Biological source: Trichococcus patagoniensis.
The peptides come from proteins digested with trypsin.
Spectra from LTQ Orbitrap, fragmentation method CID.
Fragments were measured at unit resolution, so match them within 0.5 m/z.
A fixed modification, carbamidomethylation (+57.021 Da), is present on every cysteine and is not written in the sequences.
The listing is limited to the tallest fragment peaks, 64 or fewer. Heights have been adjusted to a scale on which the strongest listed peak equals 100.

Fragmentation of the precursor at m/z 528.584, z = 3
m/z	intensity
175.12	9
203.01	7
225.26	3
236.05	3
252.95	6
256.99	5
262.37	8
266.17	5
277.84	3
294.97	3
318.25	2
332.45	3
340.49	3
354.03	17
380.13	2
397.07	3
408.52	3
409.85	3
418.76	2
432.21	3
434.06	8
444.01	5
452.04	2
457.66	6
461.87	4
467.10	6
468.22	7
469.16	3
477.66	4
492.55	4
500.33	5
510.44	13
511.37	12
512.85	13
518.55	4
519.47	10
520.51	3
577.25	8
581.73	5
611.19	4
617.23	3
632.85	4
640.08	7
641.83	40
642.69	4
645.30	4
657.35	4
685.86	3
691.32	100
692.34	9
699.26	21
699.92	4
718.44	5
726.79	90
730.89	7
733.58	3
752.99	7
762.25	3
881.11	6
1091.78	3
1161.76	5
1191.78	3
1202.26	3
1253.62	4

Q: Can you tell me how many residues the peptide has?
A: Number of residues: 14.

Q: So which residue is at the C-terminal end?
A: Residue: lysine (K).

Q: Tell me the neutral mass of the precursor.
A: M = (m/z − 1.00728) × 3 = 1582.730 Da.

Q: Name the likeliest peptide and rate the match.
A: MAVEETGRGVYEDK, confident, 99%

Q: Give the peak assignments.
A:
a2 175.12
b2 203.01
y2 262.37
y7²⁺ 434.06
y9²⁺ 512.85
y10²⁺ 577.25
y11²⁺ 641.83
y12²⁺ 691.32
y13²⁺ 726.79

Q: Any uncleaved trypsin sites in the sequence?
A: Number missed: 1, directly after R8.

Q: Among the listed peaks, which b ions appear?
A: b2.

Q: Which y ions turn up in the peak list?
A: y2, y7, y9, y10, y11, y12 and y13.